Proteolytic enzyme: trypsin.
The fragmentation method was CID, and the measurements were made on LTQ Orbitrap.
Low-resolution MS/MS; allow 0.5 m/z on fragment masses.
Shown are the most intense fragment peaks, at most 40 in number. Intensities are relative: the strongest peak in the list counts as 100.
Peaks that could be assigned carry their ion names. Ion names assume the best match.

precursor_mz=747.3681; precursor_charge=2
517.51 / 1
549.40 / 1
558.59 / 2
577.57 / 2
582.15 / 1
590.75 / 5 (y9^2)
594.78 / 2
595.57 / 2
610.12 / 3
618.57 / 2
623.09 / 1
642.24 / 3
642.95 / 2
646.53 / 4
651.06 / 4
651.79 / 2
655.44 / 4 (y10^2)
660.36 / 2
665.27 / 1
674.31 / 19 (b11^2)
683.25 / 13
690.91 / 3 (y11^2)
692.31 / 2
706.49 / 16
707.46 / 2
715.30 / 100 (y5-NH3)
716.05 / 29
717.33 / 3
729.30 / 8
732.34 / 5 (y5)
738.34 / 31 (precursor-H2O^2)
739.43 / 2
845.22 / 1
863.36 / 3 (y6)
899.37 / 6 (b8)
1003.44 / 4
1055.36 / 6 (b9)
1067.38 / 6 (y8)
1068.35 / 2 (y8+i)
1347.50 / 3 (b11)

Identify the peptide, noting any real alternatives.
IAELGM[+15.9949]MHRYEK (0.90); or IAELGMM[+15.9949]HRYEK (0.05)

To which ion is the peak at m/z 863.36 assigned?
mz=863.36; ion=y6; description=the last 6 residues (MHRYEK), charge 1+

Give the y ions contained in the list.
y5, y6, y8, y9, y10 and y11.

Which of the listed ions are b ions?
b8, b9 and b11.

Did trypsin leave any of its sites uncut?
1 missed: after R9.